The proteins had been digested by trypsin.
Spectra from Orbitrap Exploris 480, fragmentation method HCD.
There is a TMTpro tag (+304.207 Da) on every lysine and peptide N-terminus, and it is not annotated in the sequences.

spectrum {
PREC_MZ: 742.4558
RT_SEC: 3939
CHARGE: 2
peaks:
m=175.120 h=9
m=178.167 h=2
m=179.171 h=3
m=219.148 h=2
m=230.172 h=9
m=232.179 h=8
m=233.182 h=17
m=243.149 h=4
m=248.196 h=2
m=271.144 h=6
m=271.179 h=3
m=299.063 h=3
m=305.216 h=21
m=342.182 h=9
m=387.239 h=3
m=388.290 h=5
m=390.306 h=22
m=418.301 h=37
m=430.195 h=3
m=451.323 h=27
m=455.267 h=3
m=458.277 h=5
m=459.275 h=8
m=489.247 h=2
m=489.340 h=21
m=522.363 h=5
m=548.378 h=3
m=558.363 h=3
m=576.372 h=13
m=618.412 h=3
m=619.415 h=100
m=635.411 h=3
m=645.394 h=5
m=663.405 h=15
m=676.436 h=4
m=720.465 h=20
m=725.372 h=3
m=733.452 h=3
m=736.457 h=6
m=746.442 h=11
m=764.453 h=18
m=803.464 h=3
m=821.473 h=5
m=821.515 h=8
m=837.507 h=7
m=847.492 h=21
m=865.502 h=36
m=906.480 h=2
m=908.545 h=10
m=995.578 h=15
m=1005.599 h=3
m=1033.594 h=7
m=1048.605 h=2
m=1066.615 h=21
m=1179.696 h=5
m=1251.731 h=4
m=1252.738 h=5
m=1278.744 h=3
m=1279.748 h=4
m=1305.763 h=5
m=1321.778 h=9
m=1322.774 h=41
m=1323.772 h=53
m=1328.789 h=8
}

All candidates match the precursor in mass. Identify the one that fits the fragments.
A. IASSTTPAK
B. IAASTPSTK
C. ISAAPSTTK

IASSTTPAK, option A. Matched ions (b and y): 15 for A, 8 for B and 7 for C.

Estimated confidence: 0.99
Assigned peaks:
619.42  y3
418.30  b1
865.50  b6
451.32  y1
390.31  a1
305.22  whole tag
1066.62  y8
489.34  b2
847.49  b6-H2O
720.47  y4
764.45  b5
995.58  y7
663.41  b4
576.37  b3
746.44  b5-H2O
908.55  y6
821.52  y5
1033.59  b8
837.51  a6
736.46  a5
645.39  b4-H2O
522.36  y2
635.41  a4
548.38  a3
733.45  parent-H2O^2
558.36  b3-H2O
1005.60  a8
1048.61  y8-H2O